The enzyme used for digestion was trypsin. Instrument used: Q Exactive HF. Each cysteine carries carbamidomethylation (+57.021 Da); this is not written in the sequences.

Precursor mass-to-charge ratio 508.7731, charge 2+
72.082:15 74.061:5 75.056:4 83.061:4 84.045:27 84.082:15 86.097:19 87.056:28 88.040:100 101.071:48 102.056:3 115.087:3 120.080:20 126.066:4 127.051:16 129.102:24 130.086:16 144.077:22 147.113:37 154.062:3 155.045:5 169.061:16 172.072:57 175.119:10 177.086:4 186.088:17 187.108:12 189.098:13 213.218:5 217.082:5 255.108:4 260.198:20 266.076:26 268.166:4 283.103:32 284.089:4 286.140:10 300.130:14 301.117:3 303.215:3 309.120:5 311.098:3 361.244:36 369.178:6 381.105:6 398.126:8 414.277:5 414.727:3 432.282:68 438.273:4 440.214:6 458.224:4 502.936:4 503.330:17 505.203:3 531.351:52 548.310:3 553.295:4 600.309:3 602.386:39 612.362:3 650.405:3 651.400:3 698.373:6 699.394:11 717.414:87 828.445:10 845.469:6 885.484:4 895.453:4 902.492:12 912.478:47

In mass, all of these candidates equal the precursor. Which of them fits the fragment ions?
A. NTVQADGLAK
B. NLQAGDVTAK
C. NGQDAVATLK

C. The counts of b and y ions that match are 2 for A, 2 for B and 11 for C.

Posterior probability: 99%
Fragment ions:
immonium V	72.082
immonium T	74.061
immonium Q-NH3	84.045
immonium K-NH3	84.082
immonium L/I	86.097
a1	87.056
immonium D	88.040
immonium Q	101.071
y1-H2O	129.102
y1-NH3	130.086
a2	144.077
y1	147.113
b2-H2O	154.062
b2-NH3	155.045
b2	172.072
internal GQ	186.088
y2	260.198
b3-NH3	283.103
internal DAV	286.140
b3	300.130
y3	361.244
b4-NH3	398.126
y8-NH3++	414.727
y4	432.282
y5	531.351
y6	602.386
y7	717.414
y8-NH3	828.445
y8	845.469
y9	902.492